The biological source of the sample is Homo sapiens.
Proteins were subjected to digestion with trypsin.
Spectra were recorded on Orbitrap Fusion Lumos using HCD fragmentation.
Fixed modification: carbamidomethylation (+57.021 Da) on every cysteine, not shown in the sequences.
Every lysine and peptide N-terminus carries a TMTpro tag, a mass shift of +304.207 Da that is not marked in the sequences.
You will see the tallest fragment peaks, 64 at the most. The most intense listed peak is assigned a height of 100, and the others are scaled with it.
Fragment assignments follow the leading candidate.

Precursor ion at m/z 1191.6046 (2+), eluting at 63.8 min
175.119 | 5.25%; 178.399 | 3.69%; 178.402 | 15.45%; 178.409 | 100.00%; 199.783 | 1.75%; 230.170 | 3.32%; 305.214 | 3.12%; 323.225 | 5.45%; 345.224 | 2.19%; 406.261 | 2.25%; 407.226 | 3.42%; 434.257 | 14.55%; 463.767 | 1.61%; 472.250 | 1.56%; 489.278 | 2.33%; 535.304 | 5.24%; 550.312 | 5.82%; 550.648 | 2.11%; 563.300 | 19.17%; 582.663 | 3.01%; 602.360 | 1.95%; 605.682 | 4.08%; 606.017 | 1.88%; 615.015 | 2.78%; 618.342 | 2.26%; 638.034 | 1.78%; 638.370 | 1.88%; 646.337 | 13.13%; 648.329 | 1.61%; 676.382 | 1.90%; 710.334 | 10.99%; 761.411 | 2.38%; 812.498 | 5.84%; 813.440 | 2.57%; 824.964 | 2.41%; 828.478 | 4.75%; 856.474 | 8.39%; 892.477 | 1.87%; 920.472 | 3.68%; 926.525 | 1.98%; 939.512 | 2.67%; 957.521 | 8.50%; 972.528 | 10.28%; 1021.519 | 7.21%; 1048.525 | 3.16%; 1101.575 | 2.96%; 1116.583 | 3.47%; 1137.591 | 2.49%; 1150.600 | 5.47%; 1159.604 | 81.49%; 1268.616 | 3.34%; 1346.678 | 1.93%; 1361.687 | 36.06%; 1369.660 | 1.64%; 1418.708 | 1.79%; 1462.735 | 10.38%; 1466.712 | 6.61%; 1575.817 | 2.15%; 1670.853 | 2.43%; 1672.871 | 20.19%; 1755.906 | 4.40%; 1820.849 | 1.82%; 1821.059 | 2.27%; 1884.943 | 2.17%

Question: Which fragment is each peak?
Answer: 175.119 = y1 +R; 489.278 = y4 +NSL; 602.360 = y5 +L; 812.498 = y7 +PL; 972.528 = y8 +C; 1101.575 = y9 +E; 1361.687 = y11 +PY; 1462.735 = y12 +T; 1575.817 = y13 +I; 1672.871 = y14 +P; 434.257 = b1 +E; 563.300 = b2 +E; 710.334 = b3 +M(ox); 920.472 = b5 +PI; 1021.519 = b6 +T; 472.250 = y4-NH3; 1755.906 = y15-CH4SO; 1884.943 = y16-CH4SO; 646.337 = b3-CH4SO; 856.474 = b5-CH4SO; 957.521 = b6-CH4SO; 1346.678 = b9-CH4SO; 406.261 = a1; 535.304 = a2; 892.477 = a5; 1159.604 = p-CH4SO²⁺; 305.214 = whole tag

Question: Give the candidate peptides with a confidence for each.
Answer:
- EEM(ox)PITPYECPLLNSLR 99%

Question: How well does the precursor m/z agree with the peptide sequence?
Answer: The expected m/z is 1191.6039, making the error +0.6 ppm.

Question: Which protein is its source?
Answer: BTB/POZ domain-containing protein KCTD7 (KCTD7, Q96MP8), residues 195 to 211.

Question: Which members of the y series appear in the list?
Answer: y1, y4, y5, y7, y8, y9, y11, y12, y13 and y14.

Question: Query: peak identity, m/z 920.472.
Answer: It is b5 at m/z 920.472: the first 5 residues (EEMPI), charge 1+.